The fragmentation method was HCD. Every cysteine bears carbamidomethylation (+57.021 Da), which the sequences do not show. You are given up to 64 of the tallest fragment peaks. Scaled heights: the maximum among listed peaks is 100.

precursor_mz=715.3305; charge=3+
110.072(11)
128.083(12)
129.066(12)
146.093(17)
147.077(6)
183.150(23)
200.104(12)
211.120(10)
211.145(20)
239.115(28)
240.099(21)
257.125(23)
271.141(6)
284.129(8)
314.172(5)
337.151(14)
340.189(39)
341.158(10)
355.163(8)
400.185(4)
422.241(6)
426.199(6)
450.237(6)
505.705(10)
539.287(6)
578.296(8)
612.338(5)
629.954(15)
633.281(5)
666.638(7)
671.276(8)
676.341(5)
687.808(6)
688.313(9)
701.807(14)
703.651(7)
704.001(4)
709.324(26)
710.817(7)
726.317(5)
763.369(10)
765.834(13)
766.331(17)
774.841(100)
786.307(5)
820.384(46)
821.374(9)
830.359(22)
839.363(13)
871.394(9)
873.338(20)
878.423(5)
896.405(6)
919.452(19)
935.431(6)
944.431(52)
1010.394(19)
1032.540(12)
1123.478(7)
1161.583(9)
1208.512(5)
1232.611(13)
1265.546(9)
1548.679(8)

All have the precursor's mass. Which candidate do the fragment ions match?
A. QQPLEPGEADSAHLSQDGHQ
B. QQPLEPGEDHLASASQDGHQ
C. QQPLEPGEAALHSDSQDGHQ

The peptide is QQPLEPGEAALHSDSQDGHQ (C). The counts of b and y ions that match are 11 for A, 11 for B and 16 for C.

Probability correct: 99%
Fragment ions:
| m/z | ion |
|---|---|
| 110.072 | imm H |
| 129.066 | y1-H2O |
| 147.077 | y1 |
| 183.150 | int. PL-CO |
| 211.145 | int. PL |
| 239.115 | b2-H2O |
| 240.099 | b2-NH3 |
| 257.125 | b2 |
| 337.151 | b3-NH3 |
| 340.189 | int. PLE |
| 341.158 | y3 |
| 355.163 | int. PGEA |
| 426.199 | int. PGEAA |
| 450.237 | b4-NH3 |
| 505.705 | y9 2+ |
| 539.287 | int. PGEAAL |
| 578.296 | b5-H2O |
| 629.954 | y18 3+ |
| 633.281 | y12 2+ |
| 671.276 | y6 |
| 676.341 | b6-NH3 |
| 709.324 | parent-H2O 3+ |
| 726.317 | y14 2+ |
| 765.834 | y15-H2O 2+ |
| 766.331 | y15-NH3 2+ |
| 774.841 | y15 2+ |
| 786.307 | y7 |
| 830.359 | y16-H2O 2+ |
| 839.363 | y16 2+ |
| 873.338 | y8 |
| 935.431 | y18-H2O 2+ |
| 944.431 | y18 2+ |
| 1010.394 | y9 |
| 1123.478 | y10 |
| 1265.546 | y12 |
| 1548.679 | y15 |